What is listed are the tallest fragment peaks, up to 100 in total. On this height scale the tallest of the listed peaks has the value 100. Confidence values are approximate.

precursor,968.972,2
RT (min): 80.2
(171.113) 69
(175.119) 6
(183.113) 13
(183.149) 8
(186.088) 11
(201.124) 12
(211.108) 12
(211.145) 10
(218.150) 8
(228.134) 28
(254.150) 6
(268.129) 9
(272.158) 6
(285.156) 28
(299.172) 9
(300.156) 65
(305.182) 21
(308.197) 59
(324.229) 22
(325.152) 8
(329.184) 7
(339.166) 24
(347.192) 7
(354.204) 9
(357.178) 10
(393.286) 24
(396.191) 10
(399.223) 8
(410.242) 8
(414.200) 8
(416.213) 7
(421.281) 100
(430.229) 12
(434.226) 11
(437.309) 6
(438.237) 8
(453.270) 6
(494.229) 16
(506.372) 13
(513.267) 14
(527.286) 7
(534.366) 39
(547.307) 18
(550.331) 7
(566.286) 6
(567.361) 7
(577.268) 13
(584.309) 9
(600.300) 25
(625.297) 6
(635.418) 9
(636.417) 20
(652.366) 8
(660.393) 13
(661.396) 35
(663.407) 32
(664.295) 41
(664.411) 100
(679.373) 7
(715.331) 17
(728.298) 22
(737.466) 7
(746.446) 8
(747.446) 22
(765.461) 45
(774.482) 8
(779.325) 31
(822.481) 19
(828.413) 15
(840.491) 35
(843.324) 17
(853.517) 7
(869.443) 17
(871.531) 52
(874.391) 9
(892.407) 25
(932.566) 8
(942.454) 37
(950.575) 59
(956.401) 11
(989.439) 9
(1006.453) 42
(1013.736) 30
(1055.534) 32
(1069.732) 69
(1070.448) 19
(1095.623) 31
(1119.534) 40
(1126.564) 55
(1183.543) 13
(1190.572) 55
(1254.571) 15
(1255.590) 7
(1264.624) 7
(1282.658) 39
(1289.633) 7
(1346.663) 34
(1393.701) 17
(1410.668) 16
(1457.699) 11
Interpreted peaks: 218.150 [y2+ +AK] | 347.192 [y3+ +E] | 494.229 [y4+ +M(ox)] | 728.298 [y6+ +SM(ox)] | 843.324 [y7+ +D] | 956.401 [y8+ +L] | 1070.448 [y9+ +N] | 1183.543 [y10+ +L] | 1254.571 [y11+ +A] | 1410.668 [y13+ +GV] | 171.113 [b2+ +GI] | 300.156 [b3+ +E] | 399.223 [b4+ +V] | 527.286 [b5+ +Q] | 584.309 [b6+ +G] | 201.124 [y2-NH3+] | 329.184 [y3-H2O+] | 430.229 [y4-CH4SO+] | 577.268 [y5-CH4SO+] | 664.295 [y6-CH4SO+] | 779.325 [y7-CH4SO+] | 892.407 [y8-CH4SO+] | 1006.453 [y9-CH4SO+] | 1119.534 [y10-CH4SO+] | 1190.572 [y11-CH4SO+] | 1346.663 [y13-CH4SO+] | 566.286 [b6-H2O+] | 272.158 [a3+]
Candidates: {"GIEVQGVALNLDSM(ox)M(ox)EAK": "99%"}
Mods: oxidation on M14 and oxidation on M15
Molecular formula: C80H137N21O30S2
Monoisotopic mass: 1935.9282 Da
From protein: dihydrolipoyl dehydrogenase (g.22764, A0A1B6H2C0)
Residues the ladder does not order: G1-I2, S13-M14, A17-K18

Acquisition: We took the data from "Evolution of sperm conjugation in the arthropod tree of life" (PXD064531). Recorded for this sample: organism: Cuerna striata; material: spermatostyles (pooled from several males); extract: SDS-PAGE gel slice, in-gel tryptic digest; fraction: gel slice 3. Protease for the digest: trypsin. Data acquired on Orbitrap Fusion Lumos.